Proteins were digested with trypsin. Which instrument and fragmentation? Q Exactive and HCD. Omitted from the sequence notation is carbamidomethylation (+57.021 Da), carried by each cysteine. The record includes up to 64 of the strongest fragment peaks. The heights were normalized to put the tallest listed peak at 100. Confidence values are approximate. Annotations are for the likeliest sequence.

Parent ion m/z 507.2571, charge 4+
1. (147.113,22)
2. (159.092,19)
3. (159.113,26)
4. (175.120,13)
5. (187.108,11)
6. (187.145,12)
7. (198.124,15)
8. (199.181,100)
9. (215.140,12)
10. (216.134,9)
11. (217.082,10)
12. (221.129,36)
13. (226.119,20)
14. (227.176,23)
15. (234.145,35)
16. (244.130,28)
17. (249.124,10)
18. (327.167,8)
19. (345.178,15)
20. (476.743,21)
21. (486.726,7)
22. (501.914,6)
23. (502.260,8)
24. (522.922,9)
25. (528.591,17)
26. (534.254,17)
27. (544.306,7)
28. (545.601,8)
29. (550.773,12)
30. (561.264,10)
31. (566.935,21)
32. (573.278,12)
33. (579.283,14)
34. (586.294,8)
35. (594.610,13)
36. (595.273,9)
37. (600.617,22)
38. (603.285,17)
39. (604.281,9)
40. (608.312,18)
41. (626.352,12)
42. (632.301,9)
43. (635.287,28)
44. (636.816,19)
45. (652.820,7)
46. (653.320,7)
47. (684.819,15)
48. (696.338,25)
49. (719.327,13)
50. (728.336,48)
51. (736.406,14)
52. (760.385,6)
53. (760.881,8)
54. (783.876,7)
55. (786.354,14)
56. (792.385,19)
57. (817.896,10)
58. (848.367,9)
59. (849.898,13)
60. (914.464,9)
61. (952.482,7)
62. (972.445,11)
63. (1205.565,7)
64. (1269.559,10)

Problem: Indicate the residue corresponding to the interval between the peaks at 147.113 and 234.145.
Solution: Delta = 87.032; match: serine (S) (residue mass 87.032).

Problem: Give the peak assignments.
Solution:
ion	m/z
y1 +K	147.11
y2 +S	234.15
y5 +NM(ox)I	608.31
y6 +K	736.41
y8 +SE	952.48
y8²⁺	476.74
y9²⁺ +D	534.25
y11 +SD	1269.56
y11²⁺	635.29
y12²⁺ +V	684.82
y13²⁺ +S	728.34
y14²⁺ +K	792.39
y14³⁺	528.59
y15²⁺ +N(deam)	849.90
y15³⁺	566.94
y16³⁺ +T	600.62
b2 +LL	227.18
y2-H2O	216.13
y5-CH4SO	544.31
y9-CH4SO²⁺	502.26
y11-CH4SO	1205.57
y11-CH4SO²⁺	603.29
y12-CH4SO²⁺	652.82
y13-CH4SO²⁺	696.34
y13-H2O²⁺	719.33
y14-CH4SO²⁺	760.39
y14-NH3²⁺	783.88
y15-CH4SO²⁺	817.90
a2	199.18
internal SV-CO	159.11
internal SV	187.11
internal LT-CO	187.15
internal LT	215.14
internal TN(deam)	217.08
internal N(deam)K	244.13
internal TN(deam)K-H2O	327.17
internal TN(deam)K	345.18
y12-CH4SO²⁺+i	653.32
y14-CH4SO²⁺+i	760.88

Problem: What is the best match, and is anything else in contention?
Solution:
- LLTN(deam)KSVSDDSEKNM(ox)ISK (95%)

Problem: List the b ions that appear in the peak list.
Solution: b2.

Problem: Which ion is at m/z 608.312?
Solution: m/z: 608.312 | Ion: y5 | Description: the last 5 residues (NMISK), charge 1+

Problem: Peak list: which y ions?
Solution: y1, y2, y5, y6, y8, y9, y11, y12, y13, y14, y15 and y16.

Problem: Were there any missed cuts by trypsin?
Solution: 2 left uncut: after K5 and K13.